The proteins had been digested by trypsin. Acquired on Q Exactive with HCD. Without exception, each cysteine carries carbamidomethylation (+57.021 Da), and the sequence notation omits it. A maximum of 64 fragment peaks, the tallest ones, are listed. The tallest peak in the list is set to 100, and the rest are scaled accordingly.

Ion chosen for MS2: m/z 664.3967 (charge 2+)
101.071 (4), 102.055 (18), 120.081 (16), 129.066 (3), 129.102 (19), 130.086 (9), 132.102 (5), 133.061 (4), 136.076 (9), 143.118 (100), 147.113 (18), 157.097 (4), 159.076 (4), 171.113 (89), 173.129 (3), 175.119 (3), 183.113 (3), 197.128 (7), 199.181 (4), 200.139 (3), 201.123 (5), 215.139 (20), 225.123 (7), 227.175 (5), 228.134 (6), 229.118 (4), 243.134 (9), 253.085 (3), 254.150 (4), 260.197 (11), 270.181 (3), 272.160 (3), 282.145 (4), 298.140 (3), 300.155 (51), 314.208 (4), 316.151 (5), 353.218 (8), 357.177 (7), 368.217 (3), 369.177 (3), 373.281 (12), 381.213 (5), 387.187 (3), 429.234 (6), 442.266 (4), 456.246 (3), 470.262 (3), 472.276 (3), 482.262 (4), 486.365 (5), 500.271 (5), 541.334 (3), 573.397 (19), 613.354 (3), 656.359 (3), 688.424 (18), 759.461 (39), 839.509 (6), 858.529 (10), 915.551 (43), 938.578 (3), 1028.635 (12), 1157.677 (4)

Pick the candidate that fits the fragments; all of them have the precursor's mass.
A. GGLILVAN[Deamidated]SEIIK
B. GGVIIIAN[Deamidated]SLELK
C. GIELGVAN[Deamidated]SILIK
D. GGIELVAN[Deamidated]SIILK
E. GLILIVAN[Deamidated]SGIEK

Option C: GIELGVAN[Deamidated]SILIK. Matched b and y ion counts: 4 for A, 2 for B, 14 for C, 11 for D and 3 for E.

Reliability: confident, 99%
Matched peaks: 147.113 -> y1 +K; 260.197 -> y2 +I; 373.281 -> y3 +L; 486.365 -> y4 +I; 573.397 -> y5 +S; 688.424 -> y6 +N[Deamidated]; 759.461 -> y7 +A; 858.529 -> y8 +V; 915.551 -> y9 +G; 1028.635 -> y10 +L; 1157.677 -> y11 +E; 171.113 -> b2 +GI; 300.155 -> b3 +E; 470.262 -> b5 +LG; 129.102 -> y1-H2O; 130.086 -> y1-NH3; 282.145 -> b3-H2O; 143.118 -> a2; 272.160 -> a3; 442.266 -> a5; 157.097 -> int. GV; 173.129 -> int. SI-CO; 183.113 -> int. SI-H2O; 199.181 -> int. IL-CO; 201.123 -> int. SI; 215.139 -> int. IE-CO; 225.123 -> int. IE-H2O; 227.175 -> int. IL; 228.134 -> int. GVA; 243.134 -> int. IE; 270.181 -> int. LGV; 298.140 -> int. N[Deamidated]SI-H2O; 314.208 -> int. SIL; 316.151 -> int. N[Deamidated]SI; 387.187 -> int. AN[Deamidated]SI; 429.234 -> int. N[Deamidated]SIL; 102.055 -> E immonium